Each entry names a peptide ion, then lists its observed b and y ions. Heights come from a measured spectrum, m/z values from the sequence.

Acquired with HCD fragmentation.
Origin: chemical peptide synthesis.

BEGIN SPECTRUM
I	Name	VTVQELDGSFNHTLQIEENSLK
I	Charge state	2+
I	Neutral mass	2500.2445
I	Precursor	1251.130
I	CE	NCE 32
mass/charge;I;Annotation
147.113;237;y(1)
201.123;547;b(2)
260.197;313;y(2)
300.192;83;b(3)
347.229;328;y(3)
428.250;344;b(4)
461.272;728;y(4)
557.293;514;b(5)
590.314;684;y(5)
670.377;116;b(6)
713.370;58;y(12)(2+)
719.357;1000;y(6)
785.404;352;b(7)
786.904;48;y(13)(2+)
832.441;485;y(7)
835.413;75;b(15)(2+)
842.425;74;b(8)
858.931;448;y(15)(2+)
916.445;147;y(16)(2+)
929.457;68;b(9)
956.476;70;b(17)(2+)
960.500;608;y(8)
972.987;238;y(17)(2+)
1037.508;176;y(18)(2+)
1073.584;475;y(9)
1076.526;72;b(10)
1101.537;134;y(19)(2+)
1151.072;231;y(20)(2+)
1174.631;662;y(10)
1190.569;57;b(11)
1201.595;124;y(21)(2+)
1311.690;457;y(11)
1327.628;179;b(12)
1425.733;328;y(12)
1428.675;240;b(13)
1541.759;199;b(14)
1572.802;253;y(13)
1659.834;164;y(14)
1669.818;303;b(15)
1716.855;628;y(15)
1782.902;218;b(16)
1831.882;338;y(16)
1911.945;98;b(17)
1944.966;166;y(17)
END SPECTRUM

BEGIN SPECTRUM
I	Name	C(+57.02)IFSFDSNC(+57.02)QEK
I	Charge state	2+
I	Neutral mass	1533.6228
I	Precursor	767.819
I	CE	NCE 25
mass/charge;I;Annotation
147.113;30;y(1)
274.122;591;b(2)
276.155;20;y(2)
404.214;24;y(3)
421.190;183;b(3)
508.222;67;b(4)
514.211;16;y(8)(2+)
557.727;6;y(9)(2+)
564.245;39;y(4)
631.261;76;y(10)(2+)
655.291;8;b(5)
678.288;48;y(5)
687.803;12;y(11)(2+)
765.320;147;y(6)
770.318;20;b(6)
880.346;291;y(7)
1027.415;273;y(8)
1114.447;549;y(9)
1259.482;5;b(10)
1261.515;1000;y(10)
1374.599;17;y(11)
1388.525;8;b(11)
END SPECTRUM

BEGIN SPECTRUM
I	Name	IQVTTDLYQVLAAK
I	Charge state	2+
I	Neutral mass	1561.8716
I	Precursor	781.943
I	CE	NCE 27
mass/charge;I;Annotation
218.150;78;y(2)
242.150;1000;b(2)
289.187;115;y(3)
341.218;262;b(3)
402.271;111;y(4)
501.340;109;y(5)
629.398;70;y(6)
792.461;177;y(7)
1020.572;201;y(9)
1121.620;372;y(10)
1222.668;661;y(11)
1321.736;867;y(12)
END SPECTRUM

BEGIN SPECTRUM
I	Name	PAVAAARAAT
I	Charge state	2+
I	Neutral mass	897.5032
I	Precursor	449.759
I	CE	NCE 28
mass/charge;I;Annotation
120.066;33;y(1)
169.097;1000;b(2)
191.103;8;y(2)
262.140;1;y(3)
268.166;399;b(3)
280.661;2;y(6)(2+)
316.180;5;y(7)(2+)
319.193;25;b(7)(2+)
339.203;129;b(4)
354.711;46;b(8)(2+)
365.714;21;y(8)(2+)
390.230;133;b(9)(2+)
401.233;4;y(9)(2+)
410.240;32;b(5)
418.241;24;y(4)
481.277;6;b(6)
489.278;109;y(5)
560.315;232;y(6)
631.352;481;y(7)
637.378;5;b(7)
708.415;7;b(8)
730.421;405;y(8)
779.452;15;b(9)
801.458;146;y(9)
END SPECTRUM

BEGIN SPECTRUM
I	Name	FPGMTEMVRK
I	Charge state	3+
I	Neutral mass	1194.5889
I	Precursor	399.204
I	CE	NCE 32
mass/charge;I;Annotation
147.113;340;y(1)
152.111;20;y(2)(2+)
201.645;54;y(3)(2+)
245.128;83;b(2)
267.165;185;y(4)(2+)
302.150;93;b(3)
303.214;308;y(2)
331.686;33;y(5)(2+)
382.210;338;y(6)(2+)
402.282;676;y(3)
447.730;154;y(7)(2+)
476.241;463;y(8)(2+)
524.768;379;y(9)(2+)
533.323;928;y(4)
662.365;528;y(5)
763.413;1000;y(6)
894.454;229;y(7)
951.475;670;y(8)
END SPECTRUM

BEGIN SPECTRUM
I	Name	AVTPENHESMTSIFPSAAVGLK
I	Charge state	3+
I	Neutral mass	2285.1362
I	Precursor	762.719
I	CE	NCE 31
mass/charge;I;Annotation
147.113;100;y(1)
159.113;8;y(3)(2+)
171.113;287;b(2)
244.166;49;y(5)(2+)
260.197;35;y(2)
272.160;139;b(3)
317.218;133;y(3)
371.727;333;y(8)(2+)
416.287;94;y(4)
445.261;72;y(9)(2+)
487.324;58;y(5)
558.361;57;y(6)
599.264;17;b(11)(2+)
642.780;19;b(12)(2+)
645.393;179;y(7)
742.446;1000;y(8)
749.358;15;b(7)
878.400;25;b(8)
889.514;419;y(9)
965.432;33;b(9)
1002.598;55;y(10)
1007.999;69;y(19)(2+)
1058.523;48;y(20)(2+)
1089.630;47;y(11)
1096.473;70;b(10)
1190.678;41;y(12)
1197.521;26;b(11)
1284.552;38;b(12)
1397.637;39;b(13)
1408.750;16;y(14)
END SPECTRUM

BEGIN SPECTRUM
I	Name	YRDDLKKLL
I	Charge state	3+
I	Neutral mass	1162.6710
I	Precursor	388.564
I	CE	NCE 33
mass/charge;I;Annotation
132.102;141;y(1)
218.103;9;b(3)(2+)
245.186;27;y(2)
251.192;18;y(4)(2+)
275.616;19;b(4)(2+)
307.734;157;y(5)(2+)
320.172;61;b(2)
365.247;6;y(6)(2+)
373.281;109;y(3)
435.199;156;b(3)
460.253;58;b(7)(2+)
500.811;4;y(8)(2+)
501.376;237;y(4)
516.795;81;b(8)(2+)
550.226;1000;b(4)
663.310;81;b(5)
791.405;217;b(6)
919.500;16;b(7)
END SPECTRUM